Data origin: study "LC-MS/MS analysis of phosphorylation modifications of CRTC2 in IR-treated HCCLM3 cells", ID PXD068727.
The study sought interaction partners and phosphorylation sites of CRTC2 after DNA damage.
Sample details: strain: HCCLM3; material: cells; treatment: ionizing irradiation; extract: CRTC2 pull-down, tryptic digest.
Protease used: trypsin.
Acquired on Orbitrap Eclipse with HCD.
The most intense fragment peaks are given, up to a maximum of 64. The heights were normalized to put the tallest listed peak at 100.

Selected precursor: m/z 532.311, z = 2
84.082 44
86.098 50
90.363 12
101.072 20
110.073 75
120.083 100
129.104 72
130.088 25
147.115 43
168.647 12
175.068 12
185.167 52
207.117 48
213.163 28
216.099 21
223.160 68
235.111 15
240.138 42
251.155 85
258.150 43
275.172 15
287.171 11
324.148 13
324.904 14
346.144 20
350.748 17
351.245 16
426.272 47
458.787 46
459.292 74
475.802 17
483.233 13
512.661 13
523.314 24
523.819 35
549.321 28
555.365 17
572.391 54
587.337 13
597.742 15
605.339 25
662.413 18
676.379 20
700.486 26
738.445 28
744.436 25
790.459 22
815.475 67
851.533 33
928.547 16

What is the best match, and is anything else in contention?
FSEKIALQK, 0.99

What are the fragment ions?
120.083,imm F
459.292,y4
129.104,y1-H2O
572.391,y5
86.098,imm L/I
207.117,a2
458.787,y8^2+
84.082,imm K-NH3
147.115,y1
258.150,y2-NH3
700.486,y6
605.339,b5
130.088,y1-NH3
523.314,parent-H2O^2+
346.144,b3-H2O
101.072,imm Q
676.379,b6
555.365,y5-NH3
350.748,y6^2+
275.172,y2
235.111,b2
587.337,b5-H2O
Likely co-fragmented peptide: HLALNLQEK, charge 2, m/z 533.31; its peaks: b2 251.155, b5 549.321, b6 662.413, y6 744.436, y7 815.475